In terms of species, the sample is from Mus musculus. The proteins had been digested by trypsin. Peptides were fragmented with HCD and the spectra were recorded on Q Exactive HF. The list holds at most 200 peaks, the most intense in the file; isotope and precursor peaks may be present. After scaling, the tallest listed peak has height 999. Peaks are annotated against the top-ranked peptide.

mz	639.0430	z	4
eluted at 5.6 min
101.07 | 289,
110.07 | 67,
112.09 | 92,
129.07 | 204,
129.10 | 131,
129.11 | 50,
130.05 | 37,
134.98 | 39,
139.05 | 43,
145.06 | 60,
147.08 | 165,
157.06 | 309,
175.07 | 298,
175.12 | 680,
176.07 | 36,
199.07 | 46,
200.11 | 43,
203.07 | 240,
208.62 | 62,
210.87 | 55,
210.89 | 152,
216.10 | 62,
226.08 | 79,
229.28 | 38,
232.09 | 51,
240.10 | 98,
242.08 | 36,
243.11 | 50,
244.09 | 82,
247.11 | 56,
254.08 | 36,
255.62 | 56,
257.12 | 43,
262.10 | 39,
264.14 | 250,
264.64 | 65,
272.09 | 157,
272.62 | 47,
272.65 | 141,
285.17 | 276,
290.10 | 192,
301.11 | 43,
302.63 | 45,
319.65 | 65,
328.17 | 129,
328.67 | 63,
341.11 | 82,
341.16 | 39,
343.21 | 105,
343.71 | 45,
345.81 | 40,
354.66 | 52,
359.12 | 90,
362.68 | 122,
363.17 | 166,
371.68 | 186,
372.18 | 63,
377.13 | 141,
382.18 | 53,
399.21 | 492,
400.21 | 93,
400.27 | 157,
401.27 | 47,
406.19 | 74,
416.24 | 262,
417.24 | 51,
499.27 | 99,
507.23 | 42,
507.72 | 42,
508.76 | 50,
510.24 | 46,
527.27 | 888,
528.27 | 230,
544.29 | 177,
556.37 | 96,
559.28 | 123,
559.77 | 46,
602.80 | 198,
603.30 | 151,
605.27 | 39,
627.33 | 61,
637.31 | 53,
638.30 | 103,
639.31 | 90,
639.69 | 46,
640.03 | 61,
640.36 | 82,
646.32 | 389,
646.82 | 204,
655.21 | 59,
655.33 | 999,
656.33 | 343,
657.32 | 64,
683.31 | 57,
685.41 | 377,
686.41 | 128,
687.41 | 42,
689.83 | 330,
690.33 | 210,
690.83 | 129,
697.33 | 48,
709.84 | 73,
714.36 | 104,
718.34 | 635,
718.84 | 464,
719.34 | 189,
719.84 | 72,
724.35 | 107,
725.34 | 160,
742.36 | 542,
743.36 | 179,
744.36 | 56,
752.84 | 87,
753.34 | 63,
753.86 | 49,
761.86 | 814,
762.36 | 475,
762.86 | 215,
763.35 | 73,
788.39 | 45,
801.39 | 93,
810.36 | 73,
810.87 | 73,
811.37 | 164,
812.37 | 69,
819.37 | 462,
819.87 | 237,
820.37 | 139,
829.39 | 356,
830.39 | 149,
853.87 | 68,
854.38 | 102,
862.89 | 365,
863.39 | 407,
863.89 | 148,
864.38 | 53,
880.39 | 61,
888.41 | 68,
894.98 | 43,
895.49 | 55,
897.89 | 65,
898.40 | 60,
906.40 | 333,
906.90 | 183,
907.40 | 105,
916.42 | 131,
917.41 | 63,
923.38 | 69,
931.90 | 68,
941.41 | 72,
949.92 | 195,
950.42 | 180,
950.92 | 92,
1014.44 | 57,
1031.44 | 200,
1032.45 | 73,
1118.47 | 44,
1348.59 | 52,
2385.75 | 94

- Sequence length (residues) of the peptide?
  The peptide has 23 residues.

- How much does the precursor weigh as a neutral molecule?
  Applying (m/z − 1.00728) × 4 yields 2552.143 Da.

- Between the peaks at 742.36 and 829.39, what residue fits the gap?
  Gap: 87.03 | Match: serine (S) | Residue mass: 87.03

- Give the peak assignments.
  y1 175.12, y3 400.27, y4 556.37, y5 685.41, y5(2+) 343.21, y8(2+) 508.76, y9(2+) 559.28, y10(2+) 602.80, y11(2+) 646.32, y12(2+) 689.83, y13(2+) 718.34, y14(2+) 761.86, y15(2+) 819.37, y16(2+) 862.89, y17(2+) 906.40, y18(2+) 949.92, b2 285.17, b3 399.21, b3(2+) 200.11, b4 527.27, b4(2+) 264.14, b5 655.33, b5(2+) 328.17, b6 742.36, b6(2+) 371.68, b7 829.39, b8 916.42, b9 1031.44, b10 1118.47, y14-18(2+) 752.84, y15-18(2+) 810.36, y16-18(2+) 853.87, y17-17(2+) 897.89, y18-17(2+) 941.41, b3-17 382.18, b4-17 510.24, b4-17(2+) 255.62, b5-18 637.31, b5-17(2+) 319.65, b6-18 724.35, b6-17 725.34, b6-18(2+) 362.68, b7-18 811.37, b7-18(2+) 406.19, b9-18(2+) 507.23, b9-17(2+) 507.72, a1 129.11, a4 499.27, a5 627.33, a6 714.36, internal SG 145.06, internal SS-28 147.08, internal SS-18 157.06, internal SS 175.07, internal SD 203.07, internal QS 216.10, internal SGS 232.09, internal QN 243.11, internal SSS-18 244.09, internal QQ 257.12, internal SSS 262.10, internal SSD-18 272.09, internal SSD 290.10, internal SSSD 377.13, imm(Q) 101.07, imm(R-17) 112.09, internal SS M+1 176.07, b4(2+) M+1 264.64, b5(2+) M+1 328.67, y5(2+) M+1 343.71, b6(2+) M+1 372.18, b3 M+1 400.21, y3 M+1 401.27, b4 M+1 528.27, y10(2+) M+1 603.30, y11(2+) M+1 646.82, b5 M+1 656.33, y5 M+1 686.41, y5 M+2 687.41, y12(2+) M+1 690.33, y12(2+) M+2 690.83, y13(2+) M+1 718.84, y13(2+) M+2 719.34, y13(2+) M+3 719.84, b6 M+1 743.36, b6 M+2 744.36, y14-18(2+) M+1 753.34, y14(2+) M+1 762.36, y14(2+) M+2 762.86, y15-18(2+) M+1 810.87, b7-18 M+1 812.37, b7 M+1 830.39, y16(2+) M+1 863.39, y16(2+) M+2 863.89, y16(2+) M+3 864.38, y17(2+) M+1 906.90, y18(2+) M+1 950.42, y18(2+) M+2 950.92, b9 M+1 1032.45

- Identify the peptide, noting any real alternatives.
  RQNQQSSSDSGSSSTSEDERPKR
Certainty: 99%
Also possible: none

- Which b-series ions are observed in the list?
  b2, b3, b4, b5, b6, b7, b8, b9 and b10.

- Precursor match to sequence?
  Compared with the calculated m/z (639.0435), the error amounts to -0.7 ppm.

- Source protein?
  Serine/arginine repetitive matrix protein 1 (Srrm1, Q52KI8), residues 485 to 507.